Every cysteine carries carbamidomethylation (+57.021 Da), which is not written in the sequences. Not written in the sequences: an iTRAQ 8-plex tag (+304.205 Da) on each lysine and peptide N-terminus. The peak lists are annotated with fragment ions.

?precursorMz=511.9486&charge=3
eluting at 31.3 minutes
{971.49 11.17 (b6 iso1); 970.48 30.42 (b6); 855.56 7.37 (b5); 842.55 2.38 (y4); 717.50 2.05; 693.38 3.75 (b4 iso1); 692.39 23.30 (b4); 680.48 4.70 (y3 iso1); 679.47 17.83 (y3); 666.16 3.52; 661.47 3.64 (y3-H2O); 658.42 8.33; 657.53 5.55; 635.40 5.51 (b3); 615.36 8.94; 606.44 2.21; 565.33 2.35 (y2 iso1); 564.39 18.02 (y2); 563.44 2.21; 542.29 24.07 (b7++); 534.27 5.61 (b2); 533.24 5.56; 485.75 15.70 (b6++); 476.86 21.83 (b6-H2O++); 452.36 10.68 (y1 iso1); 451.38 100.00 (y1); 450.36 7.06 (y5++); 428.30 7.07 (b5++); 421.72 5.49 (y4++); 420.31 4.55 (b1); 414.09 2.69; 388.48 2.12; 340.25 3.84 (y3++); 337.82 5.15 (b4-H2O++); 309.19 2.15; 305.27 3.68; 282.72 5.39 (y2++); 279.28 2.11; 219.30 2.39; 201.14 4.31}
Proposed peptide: DNTGYDLK
Estimated confidence: 99%
PTMs: only the fixed ones | Molecular formula: C53[13C]14H108N16[15N]2O22 | Theoretical neutral mass: 1532.8296 Da | Bond coverage: 7 of 7 | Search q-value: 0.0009 | Protein match: D-2-hydroxyglutarate dehydrogenase, mitochondrial (D2hgdh, P84850) | Order not fixed by the main ion series: none

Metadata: The biological material was derived from Rattus rattus. Recorded for this sample: material: INS-1E insulinoma cells; strain: INS-1E. Protein cleavage by trypsin. Instrument: LTQ Orbitrap Velos; fragmentation: CID. Fragment tolerance: 0.5 m/z.